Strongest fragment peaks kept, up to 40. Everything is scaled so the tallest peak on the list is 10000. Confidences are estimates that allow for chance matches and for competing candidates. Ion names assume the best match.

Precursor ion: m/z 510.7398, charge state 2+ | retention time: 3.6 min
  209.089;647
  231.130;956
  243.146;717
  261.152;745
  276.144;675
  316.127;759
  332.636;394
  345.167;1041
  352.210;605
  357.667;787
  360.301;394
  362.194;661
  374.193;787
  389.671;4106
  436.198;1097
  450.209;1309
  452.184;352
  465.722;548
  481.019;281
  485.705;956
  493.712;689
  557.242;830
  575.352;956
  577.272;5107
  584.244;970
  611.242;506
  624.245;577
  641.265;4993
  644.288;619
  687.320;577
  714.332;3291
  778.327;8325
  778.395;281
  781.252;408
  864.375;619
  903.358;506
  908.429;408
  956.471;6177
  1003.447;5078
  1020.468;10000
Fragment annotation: 1020.468 (parent); 778.327 (y6); 577.272 (y5-CH4SO); 641.265 (y5); 389.671 (y6 2+); 714.332 (y6-CH4SO); 584.244 (y4); 357.667 (y6-CH4SO 2+); 243.146 (b2); 362.194 (b3-H2O); 352.210 (a3); 624.245 (y5-NH3)
Rank 1: NKHGFM(ox)DR
Chance of being right: 0.90
Modified residues: oxidation on M6
Calculated mass: 1019.4607 Da
Error: +4.3 ppm
Explained intensity: 58%

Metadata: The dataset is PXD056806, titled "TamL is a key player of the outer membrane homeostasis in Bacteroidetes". The sample analysed here came from Flavobacterium johnsoniae. Sample details: medium: CYE medium. The proteins underwent trypsin digestion. The spectra were recorded on timsTOF Pro.